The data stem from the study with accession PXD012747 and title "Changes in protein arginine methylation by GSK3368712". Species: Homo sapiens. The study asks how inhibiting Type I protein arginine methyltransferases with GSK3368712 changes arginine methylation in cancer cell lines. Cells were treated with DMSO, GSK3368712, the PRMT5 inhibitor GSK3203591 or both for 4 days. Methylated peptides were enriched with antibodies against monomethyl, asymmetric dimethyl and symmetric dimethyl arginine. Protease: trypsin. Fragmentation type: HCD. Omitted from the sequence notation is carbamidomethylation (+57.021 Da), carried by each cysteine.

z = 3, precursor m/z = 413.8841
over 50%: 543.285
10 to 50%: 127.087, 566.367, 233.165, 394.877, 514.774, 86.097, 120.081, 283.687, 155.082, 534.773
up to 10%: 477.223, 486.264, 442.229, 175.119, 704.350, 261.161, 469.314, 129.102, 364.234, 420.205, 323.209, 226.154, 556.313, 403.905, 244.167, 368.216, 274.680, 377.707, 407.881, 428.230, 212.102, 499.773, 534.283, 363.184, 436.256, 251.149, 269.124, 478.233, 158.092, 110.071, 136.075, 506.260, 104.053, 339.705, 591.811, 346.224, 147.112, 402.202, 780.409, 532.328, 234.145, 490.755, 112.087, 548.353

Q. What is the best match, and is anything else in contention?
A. GPGGPR(+14.02)GGLGGGMR
Probability: 0.99

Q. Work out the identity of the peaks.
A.
86.097	imm. L/I
104.053	imm. M
112.087	imm. R-NH3
127.087	a2
155.082	b2
158.092	y1-NH3
175.119	y1
212.102	b3
269.124	b4
363.184	y3
394.877	y13+++
407.881	precursor-H2O+++
420.205	y4
477.223	y5
486.264	y10++
506.260	y11-NH3++
514.774	y11++
534.773	y12-NH3++
543.285	y12++
591.811	y13++
704.350	y8